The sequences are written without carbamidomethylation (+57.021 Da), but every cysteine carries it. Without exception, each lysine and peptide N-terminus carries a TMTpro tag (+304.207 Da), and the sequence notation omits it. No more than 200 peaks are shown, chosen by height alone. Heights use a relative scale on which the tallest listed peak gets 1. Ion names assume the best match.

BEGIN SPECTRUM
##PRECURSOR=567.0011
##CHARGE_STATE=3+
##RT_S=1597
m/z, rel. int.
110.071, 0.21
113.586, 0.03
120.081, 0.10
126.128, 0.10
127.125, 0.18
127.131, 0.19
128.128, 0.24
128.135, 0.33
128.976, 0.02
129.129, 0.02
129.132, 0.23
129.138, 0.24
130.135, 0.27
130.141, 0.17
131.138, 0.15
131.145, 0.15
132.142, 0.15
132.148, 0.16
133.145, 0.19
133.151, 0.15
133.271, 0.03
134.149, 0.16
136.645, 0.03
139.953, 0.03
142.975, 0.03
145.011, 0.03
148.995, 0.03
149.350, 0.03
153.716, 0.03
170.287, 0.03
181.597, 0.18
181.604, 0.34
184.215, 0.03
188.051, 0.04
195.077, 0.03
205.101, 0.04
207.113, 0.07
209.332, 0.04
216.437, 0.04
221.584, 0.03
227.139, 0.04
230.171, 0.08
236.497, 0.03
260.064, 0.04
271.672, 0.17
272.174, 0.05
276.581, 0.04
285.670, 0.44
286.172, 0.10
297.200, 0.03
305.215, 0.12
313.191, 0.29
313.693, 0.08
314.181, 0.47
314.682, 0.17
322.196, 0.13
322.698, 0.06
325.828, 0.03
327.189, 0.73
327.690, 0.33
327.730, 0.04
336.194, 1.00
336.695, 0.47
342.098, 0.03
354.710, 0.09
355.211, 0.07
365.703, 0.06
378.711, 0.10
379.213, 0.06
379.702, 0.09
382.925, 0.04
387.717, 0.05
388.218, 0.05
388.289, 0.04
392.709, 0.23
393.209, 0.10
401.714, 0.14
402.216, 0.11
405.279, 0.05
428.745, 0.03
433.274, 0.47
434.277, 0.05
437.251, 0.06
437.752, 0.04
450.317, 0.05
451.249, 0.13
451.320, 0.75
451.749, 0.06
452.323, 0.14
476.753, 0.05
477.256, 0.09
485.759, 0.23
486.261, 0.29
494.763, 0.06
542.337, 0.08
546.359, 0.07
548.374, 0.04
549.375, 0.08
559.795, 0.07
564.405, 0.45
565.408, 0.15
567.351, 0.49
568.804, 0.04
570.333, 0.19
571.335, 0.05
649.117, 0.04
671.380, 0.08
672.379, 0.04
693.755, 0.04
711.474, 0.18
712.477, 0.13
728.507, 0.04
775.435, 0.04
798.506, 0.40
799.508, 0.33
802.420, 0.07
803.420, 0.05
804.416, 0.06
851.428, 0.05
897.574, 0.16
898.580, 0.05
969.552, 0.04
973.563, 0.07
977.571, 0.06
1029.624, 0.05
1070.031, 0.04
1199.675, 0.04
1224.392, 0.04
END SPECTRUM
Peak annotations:
451.320	y1
564.405	y2
711.474	y3
798.506	y4
897.574	y5
433.274	b1
570.333	b2
285.670	b2^2+
671.380	b3
336.194	b3^2+
802.420	b4
401.714	b4^2+
451.249	b5^2+
494.763	b6^2+
327.189	b3-18^2+
392.709	b4-18^2+
485.759	b6-18^2+
405.279	a1
542.337	a2
110.071	H immonium
120.081	F immonium
305.215	intact tag
126.128	tag reporter
127.125	tag reporter
127.131	tag reporter
128.128	tag reporter
128.135	tag reporter
129.129	tag reporter
129.132	tag reporter
129.138	tag reporter
130.135	tag reporter
130.141	tag reporter
131.138	tag reporter
131.145	tag reporter
132.142	tag reporter
132.148	tag reporter
133.145	tag reporter
133.151	tag reporter
134.149	tag reporter
286.172	b2^2+ iso1
327.690	b3-18^2+ iso1
336.695	b3^2+ iso1
393.209	b4-18^2+ iso1
402.216	b4^2+ iso1
434.277	b1 iso1
451.749	b5^2+ iso1
452.323	y1 iso1
565.408	y2 iso1
571.335	b2 iso1
672.379	b3 iso1
712.477	y3 iso1
799.508	y4 iso1
803.420	b4 iso1
898.580	y5 iso1
Peptide call: QHTMVSFLK - 99%
Modified residues: only the fixed ones; Calculated mass: 1697.9784 Da; Precursor error: +1.8 ppm; Explained intensity: 67%; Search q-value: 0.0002; Protein's organism: Mus musculus; Precursor neutral mass: 1697.981 Da; Order taken from the database: none

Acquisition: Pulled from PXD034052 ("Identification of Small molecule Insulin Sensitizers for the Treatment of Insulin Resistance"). Source species: Mus musculus. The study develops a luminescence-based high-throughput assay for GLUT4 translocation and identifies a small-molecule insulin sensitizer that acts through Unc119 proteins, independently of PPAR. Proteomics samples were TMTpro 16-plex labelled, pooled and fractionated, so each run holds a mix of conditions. Conditions of this sample: multiplex: pooled TMTpro-16plex channels of mixed experimental conditions. Digestion: trypsin. Spectra were recorded on Orbitrap Eclipse using HCD fragmentation.